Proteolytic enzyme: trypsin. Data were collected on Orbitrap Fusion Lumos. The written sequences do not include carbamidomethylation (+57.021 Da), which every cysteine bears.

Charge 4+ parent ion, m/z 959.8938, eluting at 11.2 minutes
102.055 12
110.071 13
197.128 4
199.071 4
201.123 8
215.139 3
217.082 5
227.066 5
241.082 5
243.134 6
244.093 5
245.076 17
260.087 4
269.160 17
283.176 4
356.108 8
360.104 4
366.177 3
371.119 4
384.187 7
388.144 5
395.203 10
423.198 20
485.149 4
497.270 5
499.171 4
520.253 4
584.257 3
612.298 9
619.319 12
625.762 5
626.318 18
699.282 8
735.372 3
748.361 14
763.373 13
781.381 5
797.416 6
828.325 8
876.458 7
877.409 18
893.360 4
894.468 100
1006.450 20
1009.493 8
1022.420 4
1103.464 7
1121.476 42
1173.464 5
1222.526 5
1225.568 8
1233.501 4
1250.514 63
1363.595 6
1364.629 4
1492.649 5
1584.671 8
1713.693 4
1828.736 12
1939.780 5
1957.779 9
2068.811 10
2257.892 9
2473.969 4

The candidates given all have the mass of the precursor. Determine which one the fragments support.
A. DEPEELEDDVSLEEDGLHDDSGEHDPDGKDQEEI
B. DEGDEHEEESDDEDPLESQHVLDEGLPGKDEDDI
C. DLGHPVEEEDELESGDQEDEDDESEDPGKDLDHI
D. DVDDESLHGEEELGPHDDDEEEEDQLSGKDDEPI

C, that is, DLGHPVEEEDELESGDQEDEDDESEDPGKDLDHI. Count the b and y ions that match: 3 for A, 2 for B, 25 for C and 0 for D.

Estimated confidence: very strong
Ion assignments:
102.055,imm E
110.071,imm H
197.128,int. PV
199.071,int. ES-H2O
201.123,a2
215.139,int. EL-CO
217.082,int. ES
227.066,int. ED-H2O
243.134,int. EL
244.093,int. DQ
245.076,int. ED
260.087,int. SGD
269.160,y2
283.176,int. PGK
360.104,int. DED
366.177,y3-H2O
384.187,y3
388.144,int. SGDQ
395.203,a4
423.198,b4
497.270,y4
520.253,b5
584.257,int. PVEEE
612.298,y5
619.319,b6
625.762,b11++
626.318,int. PGKDLD
699.282,int. PVEEED
748.361,b7
797.416,y7
876.458,y8-H2O
877.409,b8
894.468,y8
1006.450,b9
1009.493,y9
1103.464,b10-H2O
1121.476,b10
1222.526,a11
1225.568,y11
1250.514,b11
1363.595,b12
1492.649,b13
1584.671,y14
1713.693,y15
1828.736,y16
1939.780,y17-H2O
1957.779,y17
2068.811,y18-NH3
2257.892,y20
2473.969,y22